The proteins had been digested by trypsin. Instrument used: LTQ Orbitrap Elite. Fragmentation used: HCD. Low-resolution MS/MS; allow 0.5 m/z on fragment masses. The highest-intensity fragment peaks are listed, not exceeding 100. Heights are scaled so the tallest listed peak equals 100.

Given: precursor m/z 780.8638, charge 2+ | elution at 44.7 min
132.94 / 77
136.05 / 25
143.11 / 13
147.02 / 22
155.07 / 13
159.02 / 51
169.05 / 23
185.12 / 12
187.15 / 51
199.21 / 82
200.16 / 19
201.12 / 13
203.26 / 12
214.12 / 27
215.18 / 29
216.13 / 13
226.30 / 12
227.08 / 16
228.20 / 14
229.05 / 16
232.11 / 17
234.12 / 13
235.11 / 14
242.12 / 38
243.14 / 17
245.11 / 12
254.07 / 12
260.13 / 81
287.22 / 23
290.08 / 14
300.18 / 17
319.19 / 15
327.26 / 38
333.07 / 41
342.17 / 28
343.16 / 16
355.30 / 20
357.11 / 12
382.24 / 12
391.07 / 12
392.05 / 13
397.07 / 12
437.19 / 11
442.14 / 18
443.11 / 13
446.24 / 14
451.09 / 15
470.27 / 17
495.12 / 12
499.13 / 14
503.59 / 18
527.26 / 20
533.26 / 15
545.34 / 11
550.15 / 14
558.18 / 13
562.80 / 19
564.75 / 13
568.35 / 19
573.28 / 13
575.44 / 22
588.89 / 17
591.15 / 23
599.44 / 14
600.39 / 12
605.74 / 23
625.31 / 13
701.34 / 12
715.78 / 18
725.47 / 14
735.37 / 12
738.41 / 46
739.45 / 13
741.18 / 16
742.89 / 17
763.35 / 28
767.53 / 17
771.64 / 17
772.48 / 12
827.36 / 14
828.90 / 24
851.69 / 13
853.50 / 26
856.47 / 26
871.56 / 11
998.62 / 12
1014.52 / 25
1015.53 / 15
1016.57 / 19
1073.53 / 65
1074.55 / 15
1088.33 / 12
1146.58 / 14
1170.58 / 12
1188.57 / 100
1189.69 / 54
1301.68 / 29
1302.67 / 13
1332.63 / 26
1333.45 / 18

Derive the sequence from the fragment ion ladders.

In neutral form, the 2+ precursor at m/z 780.8638 has a mass of 1559.713 Da.

y ladder (C-terminus first), start = water + proton (19.018):
y1 147.02: +128.00 = K/Q
y2 333.07: +186.05 = W
y3 446.24: +113.17 = L/I
y4 575.44: +129.20 = E
y5 738.41: +162.97 = Y
y6 853.50: +115.09 = D
y7 1016.57: +163.07 = Y
y8 1073.53: +56.96 = G
y9 1188.57: +115.04 = D
y10 1301.68: +113.11 = L/I
Interval from the last y ion to the full peptide (MH+): 259.04 = possibly C + R, or K/Q + M

Here is the b series, read from the N-terminus and starting from a proton (1.007):
b? 260.13: +259.12 = possibly C + R, or K/Q + M
b? 545.34: +285.21 = possibly E + R, or V + W

The steps fix (259.12 Da)LDGYDYELW(K/Q), where a mass stands for residues that they leave open. Read L as L or I.

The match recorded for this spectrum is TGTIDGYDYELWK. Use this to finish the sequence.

259.12: TGT, 259.117 by calculation
The peptide's calculated mass is 1559.714 Da.

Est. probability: 99%
Ion assignments:
147.02 → y(1)
333.07 → y(2)
446.24 → y(3)
575.44 → y(4)
738.41 → y(5)
853.50 → y(6)
1016.57 → y(7)
1073.53 → y(8)
1188.57 → y(9)
1301.68 → y(10)
260.13 → b(3)
545.34 → b(6)
1170.58 → y(9)-H2O
242.12 → b(3)-H2O
355.30 → b(4)-H2O
470.27 → b(5)-H2O
527.26 → b(6)-H2O
232.11 → a(3)
136.05 → Y immonium
739.45 → y(5) isotope
1074.55 → y(8) isotope
1189.69 → y(9) isotope
1302.67 → y(10) isotope